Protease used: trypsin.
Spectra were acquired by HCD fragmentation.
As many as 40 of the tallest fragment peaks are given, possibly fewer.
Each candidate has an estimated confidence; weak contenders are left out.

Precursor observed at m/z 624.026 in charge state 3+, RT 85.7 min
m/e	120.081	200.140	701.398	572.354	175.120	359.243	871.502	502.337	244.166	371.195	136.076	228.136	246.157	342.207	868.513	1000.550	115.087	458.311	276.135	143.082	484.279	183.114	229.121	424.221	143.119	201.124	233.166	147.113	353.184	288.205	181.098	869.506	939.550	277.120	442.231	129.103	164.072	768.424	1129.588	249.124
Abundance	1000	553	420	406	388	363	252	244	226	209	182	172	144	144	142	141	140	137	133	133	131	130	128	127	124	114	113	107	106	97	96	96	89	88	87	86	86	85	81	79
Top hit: EQLAIAQFAESLLVIPK [90%]
Modifications: none | Chemical formula: C87H144N20O25 | Calculated monoisotopic mass: 1869.0612 Da | Matched intensity: 26% | Bond coverage: 4 of 16 | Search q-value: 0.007 | Residues the ladder does not order: E1-L3, I5-I15
Marked peaks:
* 147.113 = y1
* 244.166 = y2
* 371.195 = b3
* 442.231 = b4
* 129.103 = y1-H2O
* 353.184 = b3-H2O
* 424.221 = b4-H2O
* 120.081 = imm F
Likely also present: AALDLLFEEGLENVIAR/3 at m/z 625.00, with b2 143.082, y1 175.120, y2 246.157, y3 359.243, y4 458.311, b5 484.279, y5 572.354, y6 701.398, y8 871.502, y10 1129.588